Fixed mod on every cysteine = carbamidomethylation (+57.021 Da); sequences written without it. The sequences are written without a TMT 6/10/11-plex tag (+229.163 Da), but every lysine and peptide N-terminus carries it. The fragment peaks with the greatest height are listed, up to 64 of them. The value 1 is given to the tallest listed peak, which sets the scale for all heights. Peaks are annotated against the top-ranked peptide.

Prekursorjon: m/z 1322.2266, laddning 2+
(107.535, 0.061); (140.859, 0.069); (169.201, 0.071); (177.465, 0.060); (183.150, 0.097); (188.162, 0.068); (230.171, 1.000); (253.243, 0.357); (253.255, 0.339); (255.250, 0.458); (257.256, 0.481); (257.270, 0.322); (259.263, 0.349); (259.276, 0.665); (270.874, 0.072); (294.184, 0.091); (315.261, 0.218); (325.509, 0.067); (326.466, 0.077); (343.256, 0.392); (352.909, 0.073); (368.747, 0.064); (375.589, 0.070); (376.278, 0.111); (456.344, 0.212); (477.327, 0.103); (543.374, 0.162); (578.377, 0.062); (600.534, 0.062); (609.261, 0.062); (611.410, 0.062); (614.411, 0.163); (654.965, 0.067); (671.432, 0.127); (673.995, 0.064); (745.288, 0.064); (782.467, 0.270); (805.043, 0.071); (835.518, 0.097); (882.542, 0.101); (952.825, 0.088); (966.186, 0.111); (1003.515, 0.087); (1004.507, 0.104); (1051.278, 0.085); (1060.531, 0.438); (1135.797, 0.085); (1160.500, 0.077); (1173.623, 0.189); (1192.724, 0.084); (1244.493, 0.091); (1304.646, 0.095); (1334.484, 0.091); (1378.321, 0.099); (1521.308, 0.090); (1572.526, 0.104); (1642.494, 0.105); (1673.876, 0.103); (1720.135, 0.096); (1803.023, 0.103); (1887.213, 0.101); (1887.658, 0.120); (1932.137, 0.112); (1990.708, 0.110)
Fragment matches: 230.17: tag ion, 315.26: a1, 343.26: b1, 376.28: y1, 456.34: b2, 477.33: y2, 543.37: b3, 578.38: y3, 614.41: b4, 671.43: b5, 782.47: y5, 1003.52: b8, 1060.53: b9, 1173.62: b10, 1192.72: y9
Top candidate: ILSAGCGDGIMFPITVGFTTK (confidence 0.99)
Modified residues: only the fixed ones; Matched intensity: 36%; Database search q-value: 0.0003; Organism: Mytilus galloprovincialis; Measured neutral mass: 2642.439 Da; Order taken from the database: C6-D8, M11-F12, P13-V16, G17-F18

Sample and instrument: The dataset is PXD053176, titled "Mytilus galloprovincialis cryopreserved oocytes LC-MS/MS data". Species sampled: Mytilus galloprovincialis. The study tests how two cryoprotectants, dimethyl sulfoxide and ethylene glycol, affect Mediterranean mussel oocytes, either alone with flash freezing or followed by monitored slow freezing, against seawater controls. Oocytes from four females were split into five treatments. The 20 samples were TMT-labelled and pooled, so each run holds a mix of conditions. The digesting enzyme was trypsin. Run on LTQ Orbitrap Elite.